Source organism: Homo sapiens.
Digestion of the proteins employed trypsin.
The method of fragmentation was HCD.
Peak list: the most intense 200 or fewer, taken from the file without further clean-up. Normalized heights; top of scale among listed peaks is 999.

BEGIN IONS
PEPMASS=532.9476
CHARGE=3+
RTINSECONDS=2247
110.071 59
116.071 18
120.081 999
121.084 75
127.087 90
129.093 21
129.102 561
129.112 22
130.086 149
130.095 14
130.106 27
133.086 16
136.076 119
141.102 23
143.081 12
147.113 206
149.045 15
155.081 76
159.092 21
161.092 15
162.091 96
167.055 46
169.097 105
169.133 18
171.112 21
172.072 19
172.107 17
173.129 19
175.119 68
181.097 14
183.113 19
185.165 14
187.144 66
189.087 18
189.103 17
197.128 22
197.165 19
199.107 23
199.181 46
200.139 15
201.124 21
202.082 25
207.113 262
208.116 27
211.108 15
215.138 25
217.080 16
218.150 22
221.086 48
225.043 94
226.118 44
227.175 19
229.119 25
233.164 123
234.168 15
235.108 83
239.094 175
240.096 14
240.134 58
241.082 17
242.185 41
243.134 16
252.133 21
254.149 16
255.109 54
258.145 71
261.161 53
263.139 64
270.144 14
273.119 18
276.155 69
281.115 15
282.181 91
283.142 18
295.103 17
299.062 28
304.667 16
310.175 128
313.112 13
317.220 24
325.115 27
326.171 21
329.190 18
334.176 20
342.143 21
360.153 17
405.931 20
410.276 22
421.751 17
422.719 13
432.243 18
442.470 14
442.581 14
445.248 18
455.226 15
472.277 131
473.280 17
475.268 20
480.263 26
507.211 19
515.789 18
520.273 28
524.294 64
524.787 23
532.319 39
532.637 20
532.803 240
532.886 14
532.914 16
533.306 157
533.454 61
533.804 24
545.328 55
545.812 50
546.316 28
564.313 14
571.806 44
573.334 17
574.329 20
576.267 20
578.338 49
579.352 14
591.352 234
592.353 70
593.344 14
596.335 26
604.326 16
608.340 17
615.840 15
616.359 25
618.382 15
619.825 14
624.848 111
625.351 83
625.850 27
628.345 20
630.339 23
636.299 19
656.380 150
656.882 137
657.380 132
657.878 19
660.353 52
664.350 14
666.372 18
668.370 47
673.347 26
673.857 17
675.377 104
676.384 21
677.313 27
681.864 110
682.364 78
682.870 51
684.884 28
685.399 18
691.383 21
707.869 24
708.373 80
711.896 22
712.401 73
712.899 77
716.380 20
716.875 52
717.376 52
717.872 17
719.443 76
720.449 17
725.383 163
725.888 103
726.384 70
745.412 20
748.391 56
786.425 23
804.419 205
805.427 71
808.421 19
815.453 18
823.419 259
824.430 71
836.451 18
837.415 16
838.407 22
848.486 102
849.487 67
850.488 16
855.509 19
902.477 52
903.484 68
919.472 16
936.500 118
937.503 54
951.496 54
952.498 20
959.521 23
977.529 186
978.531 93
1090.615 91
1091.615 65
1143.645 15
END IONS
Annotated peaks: 120.08 [Imm-F], 129.10 [y1-H2O], 207.11 [a2], 591.35 [y5], 147.11 [y1], 977.53 [y8], 725.38 [y13++], 130.09 [y1-NH3], 310.18 [y2], 136.08 [Imm-Y], 624.85 [y11++], 681.86 [y12++], 169.10 [internal PA], 725.89 [y13++ M+1], 848.49 [y7], 978.53 [y8 M+1], 282.18 [internal PAL], 1090.62 [y9], 235.11 [b2], 625.35 [y11++ M+1], 682.36 [y12++ M+1], 719.44 [y6], 121.08 [Imm-F M+1], 258.15 [internal EK], 726.38 [y13++ M+2], 592.35 [y5 M+1], 849.49 [y7 M+1], 187.14 [internal TI-CO], 1091.62 [y9 M+1], 240.13 [internal EK-H2O], 255.11 [internal NGT-H2O], 717.38 [y13-NH3++ M+1], 716.88 [y13-NH3++], 682.87 [y12++ M+2], 545.81 [y9++], 546.32 [y9++ M+1], 625.85 [y11++ M+2], 208.12 [a2 M+1], 673.35 [y12-NH3++], 480.26 [y8-H2O++], 596.34 [y10++], 215.14 [internal TI], 202.08 [internal SN], 959.52 [y8-H2O], 141.10 [internal PA-CO], 197.13 [internal TI-H2O], 410.28 [internal KPAL], 716.38 [y13-H2O++], 574.33 [y5-NH3], 172.07 [internal NG], 445.25 [internal PALY], 273.12 [internal NGT], 717.87 [y13-NH3++ M+2], 360.15 [internal SNGT], 720.45 [y6 M+1], 850.49 [y7 M+2], 243.13 [internal IE], 615.84 [y11-H2O++]
Plausible peptides:
1) FSNGTIEEKPALYK [very strong]
PTMs: none | Calculated mass: 1595.8195 Da | Precursor error: +0.9 ppm | Share of listed intensity explained: 49% | Bond coverage: 11 of 13 | Protein: Uncharacterized protein KIAA0232 (KIAA0232, Q92628) | Taxon: Homo sapiens | Precursor neutral mass: 1595.821 Da | Order not fixed by the main ion series: P10-L12